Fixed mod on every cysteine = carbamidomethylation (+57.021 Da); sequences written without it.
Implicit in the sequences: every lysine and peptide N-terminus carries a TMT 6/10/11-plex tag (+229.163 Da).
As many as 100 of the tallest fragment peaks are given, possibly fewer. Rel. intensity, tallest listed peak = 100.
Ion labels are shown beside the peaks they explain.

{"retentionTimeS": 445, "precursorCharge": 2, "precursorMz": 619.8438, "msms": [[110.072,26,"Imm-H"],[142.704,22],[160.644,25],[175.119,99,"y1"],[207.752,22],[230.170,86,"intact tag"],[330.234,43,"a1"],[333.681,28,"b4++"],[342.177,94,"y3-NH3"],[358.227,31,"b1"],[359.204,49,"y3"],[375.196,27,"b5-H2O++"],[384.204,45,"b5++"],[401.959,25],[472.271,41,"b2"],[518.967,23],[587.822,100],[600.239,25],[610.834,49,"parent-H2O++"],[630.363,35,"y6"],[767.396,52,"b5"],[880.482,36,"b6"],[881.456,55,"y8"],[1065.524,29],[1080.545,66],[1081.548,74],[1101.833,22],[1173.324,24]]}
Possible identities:
1. QNHGTLPSR (prob. 99%)
Modifications: only the fixed ones; Calculated monoisotopic mass: 1237.6730 Da; Precursor mass error: +0.0 ppm; Matched intensity: 63%; Backbone bonds with an ion: 7 of 8; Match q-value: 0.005; Observed mass: 1237.673 Da

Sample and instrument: This sample is of Gallus gallus origin. The sample: strain: specific-pathogen-free chicken; material: bursa of Fabricius; fraction: 5. Digestion: trypsin. Precursors were fragmented using HCD; instrument: Q Exactive Plus.